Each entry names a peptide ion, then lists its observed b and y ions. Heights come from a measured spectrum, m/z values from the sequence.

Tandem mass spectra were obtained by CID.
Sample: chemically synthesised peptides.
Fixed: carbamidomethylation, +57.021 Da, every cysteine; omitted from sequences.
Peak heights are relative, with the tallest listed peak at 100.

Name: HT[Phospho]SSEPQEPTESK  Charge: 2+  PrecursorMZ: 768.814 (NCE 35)
234.145 6 y2
319.080 14 b2
345.669 3 y6++
363.187 2 y3
406.112 2 b3
424.153 2 b7++
464.235 2 y4
488.674 2 b8++
493.144 4 b4
561.288 76 y5
622.187 46 b5
690.330 11 y6
695.762 2 b12++
719.240 3 b6
847.298 8 b7
915.442 100 y8
976.341 37 b8
1044.484 8 y9
1131.516 12 y10
1218.548 26 y11
1303.484 9 b11
1390.516 1 b12
1399.562 3 y12

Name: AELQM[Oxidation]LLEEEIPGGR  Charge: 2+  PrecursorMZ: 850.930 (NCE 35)
386.215 98 y4
499.299 15 y5
500.259 3 y9++
556.801 2 y10++
589.265 2 b5
628.341 7 y6
694.348 3 y12++
702.349 5 b6
750.890 4 y13++
757.384 12 y7
815.433 14 b7
886.427 14 y8
944.476 8 b8
999.511 7 y9
1073.518 8 b9
1112.595 5 y10
1202.561 24 b10
1259.630 3 y11
1315.645 100 b11
1412.698 2 b12

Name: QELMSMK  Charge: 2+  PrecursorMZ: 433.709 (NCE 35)
278.153 7 y2
305.159 7 y5++
365.185 100 y3
369.680 14 y6++
496.226 36 y4
609.310 14 y5
738.352 50 y6

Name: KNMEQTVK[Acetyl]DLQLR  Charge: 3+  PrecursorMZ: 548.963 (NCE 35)
175.119 6 y1
265.176 2 y4++
288.203 20 y2
316.147 2 b5++
322.690 4 y5++
366.671 5 b6++
374.186 3 b3
407.743 81 y6++
416.262 43 y3
457.277 17 y7++
501.258 50 b8++
503.228 6 b4
507.801 8 y8++
529.346 22 y4
558.771 7 b9++
571.830 2 y9++
615.313 21 b10++
631.287 8 b5
636.351 1 y10++
644.373 64 y5
679.343 17 b11++
701.872 5 y11++
732.334 20 b6
735.885 17 b12++
758.893 3 y12++
814.478 100 y6
831.403 19 b7
913.547 3 y7
1001.508 4 b8
1014.594 2 y8
1116.535 2 b9

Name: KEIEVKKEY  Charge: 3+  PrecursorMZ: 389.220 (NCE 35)
182.081 4 y1
311.124 2 y2
333.695 100 y5++
371.229 2 b3
439.219 2 y3
454.758 8 y7++
492.790 17 b8++
500.271 15 b4
519.279 23 y8++
567.314 4 y4

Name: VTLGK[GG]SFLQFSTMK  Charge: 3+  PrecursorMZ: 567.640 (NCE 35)
201.123 12 b2
278.153 1 y2
307.187 1 b5++
314.207 1 b3
371.229 5 b4
379.201 3 y3
424.237 3 b7++
427.726 7 y7++
466.233 8 y4
480.779 8 b8++
501.260 12 y8++
544.776 11 y9++
613.367 23 b5
618.343 3 b10++
661.859 1 b11++
665.845 8 y10++
694.356 53 y11++
700.399 3 b6
712.383 1 b12++
741.360 21 y6
750.898 100 y12++
777.903 5 b13++
801.421 23 y13++
847.467 3 b7
854.444 6 y7
960.551 2 b8
1088.610 2 b9

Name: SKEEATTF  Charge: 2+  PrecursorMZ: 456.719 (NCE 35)
166.086 55 y1
216.134 17 b2
267.134 58 y2
323.656 1 b6++
345.177 6 b3
368.182 44 y3
374.180 21 b7++
413.203 5 y7++
439.219 92 y4
474.219 49 b4
545.257 50 b5
568.261 5 y5
646.304 55 b6
697.304 31 y6
747.352 100 b7

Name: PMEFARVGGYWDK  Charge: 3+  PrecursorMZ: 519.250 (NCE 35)
229.101 6 b2
262.140 2 y2
358.143 4 b3
366.679 2 b6++
416.213 1 b7++
448.219 3 y3
473.234 1 b9++
490.751 3 y8++
505.212 10 b4
526.270 2 y9++
554.766 3 b10++
599.804 20 y10++
647.805 1 b11++
664.325 100 y11++
668.304 1 y5
705.319 10 b12++
725.325 2 y6
729.845 64 y12++
732.350 1 b6
1108.524 1 b10

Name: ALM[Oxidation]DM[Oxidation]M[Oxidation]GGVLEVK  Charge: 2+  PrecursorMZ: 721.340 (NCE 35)
246.181 19 y2
332.164 5 b3
375.224 25 y3
447.191 5 b4
488.308 36 y4
498.249 1 y9++
587.376 6 y5
594.226 6 b5
629.280 100 y11++
644.398 7 y6
685.822 8 y12++
701.419 19 y7
741.262 6 b6
798.283 3 b7
848.455 16 y8
855.305 3 b8
954.373 26 b9
995.490 14 y9
1067.457 33 b10
1110.517 35 y10
1196.500 33 b11
1257.552 4 y11
1295.568 21 b12

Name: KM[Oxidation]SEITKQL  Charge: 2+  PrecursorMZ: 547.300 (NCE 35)
260.160 14 y2
276.138 4 b2
388.255 10 y3
417.723 4 b7++
481.752 86 b8++
483.252 12 y8++
489.303 24 y4
492.212 8 b4
602.387 8 y5
605.296 22 b5
706.344 18 b6
818.462 20 y7
834.439 100 b7
962.498 2 b8
965.497 31 y8